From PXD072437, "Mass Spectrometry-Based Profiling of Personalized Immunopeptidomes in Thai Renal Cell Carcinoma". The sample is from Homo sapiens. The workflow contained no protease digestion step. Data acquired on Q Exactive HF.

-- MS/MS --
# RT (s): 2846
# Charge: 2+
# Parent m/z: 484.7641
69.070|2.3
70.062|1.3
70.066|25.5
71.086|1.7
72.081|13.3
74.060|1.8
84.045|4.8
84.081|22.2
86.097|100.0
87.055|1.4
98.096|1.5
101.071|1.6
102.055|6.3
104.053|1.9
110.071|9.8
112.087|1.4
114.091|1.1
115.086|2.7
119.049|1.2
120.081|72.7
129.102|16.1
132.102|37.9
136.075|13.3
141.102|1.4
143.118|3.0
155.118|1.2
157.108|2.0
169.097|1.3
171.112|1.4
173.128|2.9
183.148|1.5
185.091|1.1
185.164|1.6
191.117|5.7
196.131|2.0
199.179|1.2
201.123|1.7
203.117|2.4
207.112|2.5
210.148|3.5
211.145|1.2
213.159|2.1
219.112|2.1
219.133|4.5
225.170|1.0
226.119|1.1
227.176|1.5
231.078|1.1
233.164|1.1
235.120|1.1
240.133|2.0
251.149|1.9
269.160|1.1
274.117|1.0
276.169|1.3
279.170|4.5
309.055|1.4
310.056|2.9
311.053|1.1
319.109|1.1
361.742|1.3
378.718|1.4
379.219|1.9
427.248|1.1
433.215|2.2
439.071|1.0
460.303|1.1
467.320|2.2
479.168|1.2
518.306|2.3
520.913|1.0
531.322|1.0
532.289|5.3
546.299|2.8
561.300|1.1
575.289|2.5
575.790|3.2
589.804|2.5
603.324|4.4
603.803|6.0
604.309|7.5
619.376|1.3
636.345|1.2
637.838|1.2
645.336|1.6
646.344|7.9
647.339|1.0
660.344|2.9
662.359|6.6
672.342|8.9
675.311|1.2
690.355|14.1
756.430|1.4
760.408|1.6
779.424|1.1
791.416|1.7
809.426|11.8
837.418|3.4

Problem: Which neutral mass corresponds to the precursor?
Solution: 967.514 Da, the result of (m/z minus 1.00728) times 2.

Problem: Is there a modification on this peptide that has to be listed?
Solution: None.

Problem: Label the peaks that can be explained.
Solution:
84.045	imm(E-18)
86.097	imm(L/I)
102.055	imm(E)
112.087	imm(R-17)
114.091	y1-18
120.081	imm(F)
132.102	y1
143.118	internal IG-28
171.112	internal IG
279.170	y2
433.215	b3
518.306	a4
546.299	b4
603.324	b5
662.359	a6
672.342	b6-18
690.355	b6
809.426	a7
837.418	b7

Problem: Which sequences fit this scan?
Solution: REFIGSFL, probability 90%

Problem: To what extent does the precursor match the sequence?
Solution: The error is +1.0 ppm, given a calculated m/z of 484.7636.

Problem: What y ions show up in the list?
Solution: y1 and y2.

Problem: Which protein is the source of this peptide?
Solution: Choline-phosphate cytidylyltransferase A (PCYT1A, P49585), residues 283 to 290.

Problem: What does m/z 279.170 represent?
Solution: m/z 279.170 is identified as y2, representing the last 2 residues (FL), charge 1+.